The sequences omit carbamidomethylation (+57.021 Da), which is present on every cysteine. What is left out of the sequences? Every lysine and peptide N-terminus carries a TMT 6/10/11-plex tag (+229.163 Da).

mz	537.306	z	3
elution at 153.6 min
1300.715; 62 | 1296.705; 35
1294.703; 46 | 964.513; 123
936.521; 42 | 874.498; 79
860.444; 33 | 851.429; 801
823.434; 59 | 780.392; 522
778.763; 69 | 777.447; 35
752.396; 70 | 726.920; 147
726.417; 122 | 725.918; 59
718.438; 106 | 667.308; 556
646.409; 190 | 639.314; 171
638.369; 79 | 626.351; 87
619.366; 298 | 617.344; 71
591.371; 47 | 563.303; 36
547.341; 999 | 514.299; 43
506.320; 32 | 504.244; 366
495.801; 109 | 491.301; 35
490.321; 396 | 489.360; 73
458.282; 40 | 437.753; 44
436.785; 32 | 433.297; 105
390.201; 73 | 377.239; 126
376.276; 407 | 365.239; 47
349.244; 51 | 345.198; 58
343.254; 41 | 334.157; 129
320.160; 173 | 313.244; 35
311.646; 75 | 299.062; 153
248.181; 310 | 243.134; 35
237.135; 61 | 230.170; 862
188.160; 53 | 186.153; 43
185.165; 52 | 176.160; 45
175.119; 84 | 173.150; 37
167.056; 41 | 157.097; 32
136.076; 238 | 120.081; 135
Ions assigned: 376.276 y1 | 433.297 y2 | 490.321 y3 | 547.341 y4 | 646.409 y5 | 390.201 b1 | 504.244 b2 | 667.308 b3 | 780.392 b4 | 851.429 b5 | 964.513 b6 | 639.314 a3 | 752.396 a4 | 823.434 a5 | 936.521 a6 | 157.097 int VG | 136.076 imm(Y) | 230.170 whole tag
Best candidate: CNYLALVGGGK
How sure: 90%
Mods: only the fixed ones | Formula: C66[13C]8H122N16[15N]2O19S | Intensity explained: 63% | Cleavages seen: 10 of 10 | Measured neutral mass: 1608.896 Da

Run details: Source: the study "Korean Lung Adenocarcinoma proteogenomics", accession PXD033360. The origin of the sample is Homo sapiens. Sample conditions: material: lung tissue; clinical group: never-smoker lung adenocarcinoma without EGFR or ALK alteration; extract: tryptic peptides, high-pH reversed-phase fraction, global proteome; fraction: 21. The digest was prepared with trypsin. Setup: Q Exactive, HCD.